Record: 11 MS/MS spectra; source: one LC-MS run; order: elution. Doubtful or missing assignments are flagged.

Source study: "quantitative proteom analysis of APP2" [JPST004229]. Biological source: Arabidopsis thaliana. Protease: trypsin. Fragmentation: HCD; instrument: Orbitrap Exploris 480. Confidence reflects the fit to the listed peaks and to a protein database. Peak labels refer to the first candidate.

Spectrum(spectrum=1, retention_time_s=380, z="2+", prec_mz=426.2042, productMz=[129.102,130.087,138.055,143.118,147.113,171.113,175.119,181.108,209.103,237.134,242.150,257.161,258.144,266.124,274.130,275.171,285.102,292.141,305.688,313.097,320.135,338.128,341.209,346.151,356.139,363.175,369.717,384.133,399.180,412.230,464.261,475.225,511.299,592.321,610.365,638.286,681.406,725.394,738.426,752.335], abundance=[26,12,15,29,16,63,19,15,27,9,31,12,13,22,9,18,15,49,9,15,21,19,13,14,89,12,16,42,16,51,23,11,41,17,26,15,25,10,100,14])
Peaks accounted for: 175.119 (y1), 638.286 (y5), 752.335 (y6), 475.225 (y4)
Peptide: VNYANDR
Assignment confidence: 90%
Formula: C35H54N12O13 | Share of listed intensity explained: 6% | Bond coverage: 4 of 6
Probable second peptide in the scan: LGAVVHQK [z=2] - 147.113 (y1), 171.113 (b2), 242.150 (b3), 275.171 (y2), 412.230 (y3), 511.299 (y4), 610.365 (y5), 681.406 (y6), 738.426 (y7)

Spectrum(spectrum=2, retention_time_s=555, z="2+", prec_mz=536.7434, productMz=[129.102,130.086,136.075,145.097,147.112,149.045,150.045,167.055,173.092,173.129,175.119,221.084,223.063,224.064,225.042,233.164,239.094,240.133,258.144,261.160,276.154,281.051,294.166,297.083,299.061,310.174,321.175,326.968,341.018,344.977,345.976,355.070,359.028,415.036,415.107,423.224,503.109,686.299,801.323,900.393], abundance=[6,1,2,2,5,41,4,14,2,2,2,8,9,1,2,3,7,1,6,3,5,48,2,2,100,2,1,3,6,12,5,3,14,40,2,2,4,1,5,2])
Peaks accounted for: 129.102 (y1-H2O), 258.144 (b2), 147.112 (y1), 136.075 (Imm-Y), 130.086 (y1-NH3), 321.175 (y3), 240.133 (b2-H2O)
Peptide: KEYDESSSK
Assignment confidence: 90%
Formula: C44H69N11O20 | Share of listed intensity explained: 6% | Bond coverage: 3 of 8

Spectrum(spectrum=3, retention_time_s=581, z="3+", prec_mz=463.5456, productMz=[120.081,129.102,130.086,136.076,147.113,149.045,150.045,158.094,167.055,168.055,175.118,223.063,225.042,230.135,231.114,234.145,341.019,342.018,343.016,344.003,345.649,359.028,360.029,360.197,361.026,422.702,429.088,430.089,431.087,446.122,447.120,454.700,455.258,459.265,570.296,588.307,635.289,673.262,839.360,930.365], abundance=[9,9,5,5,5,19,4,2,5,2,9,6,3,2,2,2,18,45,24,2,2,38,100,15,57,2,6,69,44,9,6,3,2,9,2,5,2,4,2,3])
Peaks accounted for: 360.197 (y3), 459.265 (y4), 175.118 (y1), 588.307 (y5), 673.262 (b6), 930.365 (b8), 230.135 (y4++), 570.296 (y5-H2O), 158.094 (y1-NH3)
Peptide: M(+15.99)SHSVDQEVGQR
Assignment confidence: 90%
Formula: C54H89N19O22S | Share of listed intensity explained: 9% | Bond coverage: 5 of 11

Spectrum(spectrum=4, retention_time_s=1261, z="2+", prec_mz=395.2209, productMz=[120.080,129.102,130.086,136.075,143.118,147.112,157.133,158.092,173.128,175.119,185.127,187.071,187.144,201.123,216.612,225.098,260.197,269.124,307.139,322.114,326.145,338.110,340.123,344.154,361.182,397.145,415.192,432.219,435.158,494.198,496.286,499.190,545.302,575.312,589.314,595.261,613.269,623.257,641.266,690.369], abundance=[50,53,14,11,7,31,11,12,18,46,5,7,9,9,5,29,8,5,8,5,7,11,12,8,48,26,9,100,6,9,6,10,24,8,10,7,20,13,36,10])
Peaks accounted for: 129.102 (y1-H2O), 147.112 (y1), 173.128 (a2), 130.086 (y1-NH3), 690.369 (y6), 589.314 (y5), 201.123 (b2), 260.197 (y2)
Peptide: VTVDDIK
Assignment confidence: 90%
Formula: C34H60N8O13 | Share of listed intensity explained: 21% | Bond coverage: 4 of 6

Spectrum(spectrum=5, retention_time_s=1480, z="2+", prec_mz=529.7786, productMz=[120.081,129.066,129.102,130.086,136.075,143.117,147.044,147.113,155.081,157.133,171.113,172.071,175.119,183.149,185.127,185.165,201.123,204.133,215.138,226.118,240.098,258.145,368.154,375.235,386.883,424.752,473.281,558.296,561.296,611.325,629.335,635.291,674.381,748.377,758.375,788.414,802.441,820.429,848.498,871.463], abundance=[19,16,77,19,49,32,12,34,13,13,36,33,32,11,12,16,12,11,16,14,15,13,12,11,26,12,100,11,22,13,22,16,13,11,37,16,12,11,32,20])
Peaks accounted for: 129.102 (y1-H2O), 147.113 (y1), 172.071 (b2), 130.086 (y1-NH3), 788.414 (y7), 258.145 (y2-NH3)
Peptide: GNVGEVLDQK
Assignment confidence: 90%
Formula: C44H75N13O17 | Share of listed intensity explained: 21% | Bond coverage: 3 of 9 | Protein: ABC transporter E family member 2 (ABCE2, Q8LPJ4) | Residues: 182-191 | Protein's organism: Arabidopsis thaliana

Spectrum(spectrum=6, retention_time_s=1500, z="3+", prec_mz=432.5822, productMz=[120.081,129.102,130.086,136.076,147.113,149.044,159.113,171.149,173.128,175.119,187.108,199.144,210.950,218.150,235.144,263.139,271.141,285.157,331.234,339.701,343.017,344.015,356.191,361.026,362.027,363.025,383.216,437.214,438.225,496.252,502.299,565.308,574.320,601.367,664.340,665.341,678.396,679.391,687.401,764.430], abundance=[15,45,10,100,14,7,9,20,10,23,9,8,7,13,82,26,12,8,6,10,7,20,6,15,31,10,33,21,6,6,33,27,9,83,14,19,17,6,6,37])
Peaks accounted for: 129.102 (y1-H2O), 147.113 (y1), 218.150 (y2), 130.086 (y1-NH3), 574.320 (y6), 687.401 (y7), 496.252 (b4)
Peptide: KTEHLLALDGAK
Assignment confidence: 90%
Formula: C57H98N16O18 | Share of listed intensity explained: 12% | Bond coverage: 5 of 11

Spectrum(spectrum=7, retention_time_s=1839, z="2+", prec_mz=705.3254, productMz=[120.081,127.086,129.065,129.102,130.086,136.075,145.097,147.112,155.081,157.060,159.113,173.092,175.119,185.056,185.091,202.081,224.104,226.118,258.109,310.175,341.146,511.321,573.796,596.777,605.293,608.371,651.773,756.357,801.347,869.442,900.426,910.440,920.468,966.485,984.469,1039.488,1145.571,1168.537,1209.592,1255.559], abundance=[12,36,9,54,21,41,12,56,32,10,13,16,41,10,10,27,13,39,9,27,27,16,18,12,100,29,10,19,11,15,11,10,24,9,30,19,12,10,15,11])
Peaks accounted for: 147.112 (y1), 129.102 (y1-H2O), 127.086 (a2), 155.081 (b2), 130.086 (y1-NH3), 1039.488 (y9), 224.104 (b3-H2O), 120.081 (Imm-F), 1255.559 (y11), 910.440 (y8), 1168.537 (y10)
Peptide: GPSEEEVESATFK
Assignment confidence: 90%
Formula: C60H92N14O25 | Share of listed intensity explained: 30% | Bond coverage: 5 of 12

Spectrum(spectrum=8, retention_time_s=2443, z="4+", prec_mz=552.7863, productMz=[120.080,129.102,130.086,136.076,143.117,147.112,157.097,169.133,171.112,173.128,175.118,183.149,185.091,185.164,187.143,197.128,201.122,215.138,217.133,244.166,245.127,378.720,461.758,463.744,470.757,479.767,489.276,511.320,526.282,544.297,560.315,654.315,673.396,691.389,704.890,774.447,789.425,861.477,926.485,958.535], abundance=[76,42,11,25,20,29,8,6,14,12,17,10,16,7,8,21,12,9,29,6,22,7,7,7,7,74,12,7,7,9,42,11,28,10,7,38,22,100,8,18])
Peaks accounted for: 120.080 (Imm-F), 789.425 (y7), 175.118 (y1), 654.315 (b6), 926.485 (y8), 463.744 (y8++)
Peptide: SRPPSEM(+15.99)SPVVVHPLEFAGR
Assignment confidence: 60%
Next best: something unlisted [40%]
Probable second peptide in the scan: FPSTLANLSR [z=2] - 245.127 (b2), 489.276 (y4), 560.315 (y5), 673.396 (y6), 774.447 (y7), 861.477 (y8)

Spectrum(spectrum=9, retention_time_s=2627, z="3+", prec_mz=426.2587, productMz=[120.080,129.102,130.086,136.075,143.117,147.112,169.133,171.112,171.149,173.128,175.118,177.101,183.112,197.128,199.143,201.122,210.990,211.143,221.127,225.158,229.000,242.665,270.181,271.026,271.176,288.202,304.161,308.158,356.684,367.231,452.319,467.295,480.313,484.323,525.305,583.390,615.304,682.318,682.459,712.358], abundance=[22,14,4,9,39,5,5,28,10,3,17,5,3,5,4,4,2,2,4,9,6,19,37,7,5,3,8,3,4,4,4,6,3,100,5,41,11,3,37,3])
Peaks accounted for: 175.118 (y1), 615.304 (y5), 225.158 (b2-NH3), 304.161 (y2), 169.133 (b3-H2O++), 356.684 (y6++), 452.319 (b4), 712.358 (y6), 308.158 (y5++)
Peptide: IKIPLPPVDER
Assignment confidence: 90%
Formula: C59H101N15O16 | Share of listed intensity explained: 13% | Bond coverage: 5 of 10
Probable second peptide in the scan: GLVVPVIR [z=2] - 171.112 (b2), 270.181 (b3), 288.202 (y2), 484.323 (y4), 583.390 (y5), 682.459 (y6)

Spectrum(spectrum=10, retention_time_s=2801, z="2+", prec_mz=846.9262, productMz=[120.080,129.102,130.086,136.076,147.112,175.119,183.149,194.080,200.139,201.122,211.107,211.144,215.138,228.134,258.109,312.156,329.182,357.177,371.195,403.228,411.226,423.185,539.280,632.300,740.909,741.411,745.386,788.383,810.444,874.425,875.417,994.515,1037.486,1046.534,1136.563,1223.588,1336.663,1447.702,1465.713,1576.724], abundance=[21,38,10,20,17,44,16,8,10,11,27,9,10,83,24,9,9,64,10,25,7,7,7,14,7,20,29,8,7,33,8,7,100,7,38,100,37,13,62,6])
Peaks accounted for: 1037.486 (y8), 1223.588 (y10), 228.134 (b2), 357.177 (b3), 1465.713 (y12), 175.119 (y1), 1136.563 (y9), 1336.663 (y11), 874.425 (y7), 745.386 (y6), 211.107 (b2-NH3), 403.228 (y3), 258.109 (int QE), 136.076 (Imm-Y), 632.300 (y5), 1447.702 (y12-H2O), 201.122 (int LS), 200.139 (a2), 371.195 (int QEL), 329.182 (a3), 788.383 (y13-H2O++), 539.280 (b5-H2O)
Peptide: VQELSVYEINDLDR
Assignment confidence: 99%
Formula: C73H117N19O27 | Share of listed intensity explained: 78% | Bond coverage: 10 of 13

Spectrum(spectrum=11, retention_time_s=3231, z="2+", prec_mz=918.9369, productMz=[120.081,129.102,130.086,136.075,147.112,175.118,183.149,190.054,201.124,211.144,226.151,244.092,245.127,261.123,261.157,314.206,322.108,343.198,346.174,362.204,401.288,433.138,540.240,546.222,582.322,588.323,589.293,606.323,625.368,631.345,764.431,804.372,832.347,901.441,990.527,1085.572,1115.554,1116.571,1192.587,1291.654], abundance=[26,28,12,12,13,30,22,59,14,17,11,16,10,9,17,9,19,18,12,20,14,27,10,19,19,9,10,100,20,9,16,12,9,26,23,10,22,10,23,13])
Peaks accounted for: 190.054 (b1), 129.102 (y1-H2O), 433.138 (b3), 120.081 (Imm-F), 1192.587 (y10), 546.222 (b4), 201.124 (y2-NH3), 1291.654 (y11), 147.112 (y1), 130.086 (y1-NH3), 314.206 (y3-NH3)
Peptide: (+42.01)-M(+15.99)DQIVNVDEFQELAK
Assignment confidence: 90%
Formula: C79H125N19O29S | Share of listed intensity explained: 31% | Bond coverage: 5 of 14